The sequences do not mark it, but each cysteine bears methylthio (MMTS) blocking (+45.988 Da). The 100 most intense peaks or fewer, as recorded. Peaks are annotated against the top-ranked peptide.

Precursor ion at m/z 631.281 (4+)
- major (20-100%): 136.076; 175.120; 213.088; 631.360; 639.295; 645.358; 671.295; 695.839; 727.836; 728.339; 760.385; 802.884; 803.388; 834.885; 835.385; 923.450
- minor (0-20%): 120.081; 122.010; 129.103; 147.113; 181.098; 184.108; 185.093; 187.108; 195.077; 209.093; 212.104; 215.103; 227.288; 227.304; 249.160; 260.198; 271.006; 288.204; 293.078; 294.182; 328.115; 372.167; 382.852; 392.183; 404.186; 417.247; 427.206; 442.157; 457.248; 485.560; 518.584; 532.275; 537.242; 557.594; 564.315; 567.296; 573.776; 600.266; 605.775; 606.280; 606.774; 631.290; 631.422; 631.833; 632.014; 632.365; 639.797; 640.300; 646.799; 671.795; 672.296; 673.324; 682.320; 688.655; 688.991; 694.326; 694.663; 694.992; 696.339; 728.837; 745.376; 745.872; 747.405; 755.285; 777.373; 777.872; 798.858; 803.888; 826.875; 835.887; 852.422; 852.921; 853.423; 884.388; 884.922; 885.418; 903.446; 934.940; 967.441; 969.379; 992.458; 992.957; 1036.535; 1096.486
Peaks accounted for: 175.120 (y1); 427.206 (y3); 537.242 (y8++); 605.775 (y9++); 404.186 (y9+++); 671.295 (y10++); 727.836 (y11++); 485.560 (y11+++); 777.373 (y12++); 518.584 (y12+++); 834.885 (y13++); 934.940 (y15++); 992.458 (y16++); 694.326 (y17+++); 212.104 (b2); 442.157 (b4); 755.285 (b7); 969.379 (b9); 573.776 (y9-CH4SO++); 639.295 (y10-CH4SO++); 695.839 (y11-CH4SO++); 745.376 (y12-CH4SO++); 802.884 (y13-CH4SO++); 195.077 (b2-NH3); 184.108 (a2); 328.115 (internal PDD); 606.280 (y9++ isotope); 639.797 (y10-CH4SO++ isotope); 640.300 (y10-CH4SO++ 2nd isotope); 671.795 (y10++ isotope); 672.296 (y10++ 2nd isotope); 694.663 (y17+++ isotope); 694.992 (y17+++ 2nd isotope); 696.339 (y11-CH4SO++ isotope); 728.339 (y11++ isotope); 728.837 (y11++ 2nd isotope); 745.872 (y12-CH4SO++ isotope); 777.872 (y12++ isotope); 803.388 (y13-CH4SO++ isotope); 803.888 (y13-CH4SO++ 2nd isotope); 835.385 (y13++ isotope); 835.887 (y13++ 2nd isotope); 992.957 (y16++ isotope)
Candidate: NPDDPDTVDVIMHM(ox)LDRDHDR
Confidence: 98%
Explained intensity: 49%
Bond coverage: 13 of 20
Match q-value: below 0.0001
Protein: Filaggrin-2 (FLG2, Q5D862)
Location: 47-67
Protein's organism: Homo sapiens
Measured neutral mass: 2521.095 Da
Stretches of unproven order: N1-P2, M14-D18, H19-D20

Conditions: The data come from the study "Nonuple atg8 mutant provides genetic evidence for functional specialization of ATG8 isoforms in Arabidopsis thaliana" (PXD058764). Organism of origin: Arabidopsis thaliana. Experimental condition: strain: Col-0; material: seedlings, 7-day-old; extract: streptavidin pull-down of biotinylated proteins, on-bead trypsin digest. Cleaved with trypsin. Setup: Orbitrap Exploris 480, HCD.